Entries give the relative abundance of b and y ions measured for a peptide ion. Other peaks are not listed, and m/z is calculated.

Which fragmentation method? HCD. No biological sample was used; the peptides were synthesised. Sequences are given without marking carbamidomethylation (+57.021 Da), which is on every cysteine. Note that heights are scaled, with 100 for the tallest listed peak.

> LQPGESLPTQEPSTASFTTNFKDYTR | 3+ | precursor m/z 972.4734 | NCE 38
175.1190	28	y1
242.1499	28	b2
276.1666	13	y2
439.2299	100	y3
472.2352	3	y7 2+
522.7591	2	y8 2+
525.2667	3	b5
554.2569	31	y4
573.2829	9	y9 2+
612.2988	2	b6
646.8171	2	y10 2+
682.3519	24	y5
690.3331	4	y11 2+
725.3828	3	b7
725.8517	1	y12 2+
776.3755	4	y13 2+
819.8915	1	y14 2+
829.4203	20	y6
868.4179	9	y15 2+
943.4632	19	y7
1044.5109	24	y8
1096.0188	1	y19 2+
1145.5586	31	y9
1292.6270	17	y10
1379.6591	27	y11
1450.6962	14	y12
1551.7438	6	y13
1638.7759	7	y14
1735.8286	33	y15
1864.8712	4	y16

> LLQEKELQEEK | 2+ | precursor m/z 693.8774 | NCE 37
147.1128	100	y1
227.1754	53	b2
276.1554	57	y2
355.2340	32	b3
405.1980	36	y3
484.2766	15	b4
533.2566	35	y4
637.3353	38	y10 2+
646.3406	67	y5
741.4141	33	b6
775.3832	63	y6
854.4982	21	b7
903.4782	67	y7
1032.5208	54	y8
1160.5793	27	y9

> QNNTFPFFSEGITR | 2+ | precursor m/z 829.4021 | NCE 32
175.1190	6	y1
243.1088	6	b2
276.1666	4	y2
357.1517	3	b3
446.2722	9	y4
458.1994	4	b4
527.2719	4	y9 2+
575.3148	3	y5
600.8060	2	y10 2+
605.2678	1	b5
662.3468	11	y6
809.4152	10	y7
956.4836	6	y8
1053.5364	100	y9
1200.6047	17	y10
1301.6525	7	y11
1415.6954	7	y12

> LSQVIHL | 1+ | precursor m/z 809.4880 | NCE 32
269.1608	100	y2
329.1819	37	b3
382.2449	27	y3
428.2504	46	b4
481.3133	6	y4
541.3344	8	b5
609.3719	3	y5
678.3933	22	b6
696.4039	4	y6

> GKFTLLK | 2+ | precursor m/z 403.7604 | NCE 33
147.1128	79	y1
186.1237	43	b2
260.1969	67	y2
333.1921	10	b3
373.2809	33	y3
375.2496	7	y6 2+
434.2398	8	b4
474.3286	31	y4
547.3239	12	b5
621.3970	100	y5
660.4079	3	b6

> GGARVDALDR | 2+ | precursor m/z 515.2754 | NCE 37
115.0502	3	b2
175.1190	100	y1
186.0873	7	b3
290.1459	6	y2
342.1884	13	b4
403.2299	5	y3
422.7354	3	y7 2+
441.2568	2	b5
474.2671	56	y4
556.2838	58	b6
589.2940	39	y5
627.3209	33	b7
688.3624	39	y6
740.4050	18	b8
855.4319	60	b9

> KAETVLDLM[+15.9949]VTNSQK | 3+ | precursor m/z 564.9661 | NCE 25
147.1128	7	y1
275.1714	2	y2
289.1506	2	y5 2+
321.6947	3	b6 2+
329.1819	3	b3
338.6848	7	y6 2+
362.2034	8	y3
379.2082	7	b7 2+
412.2025	21	y7 2+
430.2296	2	b4
435.7502	16	b8 2+
468.7446	28	y8 2+
476.2463	17	y4
509.2679	33	b9 2+
526.2581	2	y9 2+
529.2980	28	b5
577.2940	80	y5
582.8001	5	y10 2+
609.3259	6	b11 2+
632.3343	2	y11 2+
642.3821	17	b6
676.3624	100	y6
709.8634	2	b13 2+
757.4091	84	b7
823.3978	43	y7
870.4931	56	b8
936.4819	5	y8
1017.5285	28	b9
1051.5088	6	y9
1116.5969	2	b10

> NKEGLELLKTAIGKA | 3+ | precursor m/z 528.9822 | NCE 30
218.1499	20	y2
243.1452	25	b2
275.1714	25	y3
344.7213	20	y7 2+
372.1878	25	b3
388.2554	10	y4
401.2633	15	y8 2+
459.2926	20	y5
542.2933	10	b5
560.3402	50	y6
563.8270	10	b10 2+
599.3455	25	b11 2+
607.3793	60	y12 2+
655.8876	10	b12 2+
671.3359	25	b6
671.9006	100	y13 2+
684.3983	20	b13 2+
688.4352	35	y7
784.4199	30	b7
801.5193	15	y8
897.5040	25	b8

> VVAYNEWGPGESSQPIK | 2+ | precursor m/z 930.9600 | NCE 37
147.1128	23	y1
199.1441	100	b2
260.1969	10	y2
270.1812	53	b3
357.2496	73	y3
433.2445	2	b4
471.7482	3	y9 2+
485.3082	4	y4
547.2875	1	b5
572.3402	11	y5
659.3723	20	y6
676.3301	3	b6
788.4149	4	y7
845.4363	6	y8
919.4308	2	b8
942.4891	29	y9
999.5106	39	y10
1185.5898	14	y11
1314.6324	3	y12
1428.6754	3	y13

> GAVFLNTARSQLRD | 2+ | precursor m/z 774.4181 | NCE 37
129.0659	2	b2
228.1343	24	b3
290.1459	2	y2
375.2027	6	b4
403.2299	2	y3
423.2330	2	y7 2+
473.7569	2	y8 2+
488.2867	1	b5
531.2885	1	y4
587.3204	2	y10 2+
618.3206	4	y5
660.8546	2	y11 2+
707.8993	7	b13 2+
710.3888	1	y12 2+
774.4217	100	y6
930.5156	3	b9
1145.6062	2	b11

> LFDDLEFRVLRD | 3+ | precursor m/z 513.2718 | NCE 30
134.0448	3	y1
261.1598	5	b2
403.2299	8	y3
467.7589	2	y7 2+
502.2984	2	y4
524.3009	18	y8 2+
581.8144	27	y9 2+
639.3279	100	y10 2+
712.8621	76	y11 2+

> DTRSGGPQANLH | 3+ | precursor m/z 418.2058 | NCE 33
156.0768	74	y1
217.0819	2	b2
269.1608	14	y2
287.6326	4	b6 2+
336.1590	6	b7 2+
340.1797	11	y6 2+
373.1830	4	b3
383.2037	9	y3
400.1883	1	b8 2+
454.2408	28	y4
517.2365	6	b5
518.7678	2	y10 2+
574.2579	100	b6
582.2994	5	y5
799.3693	2	b8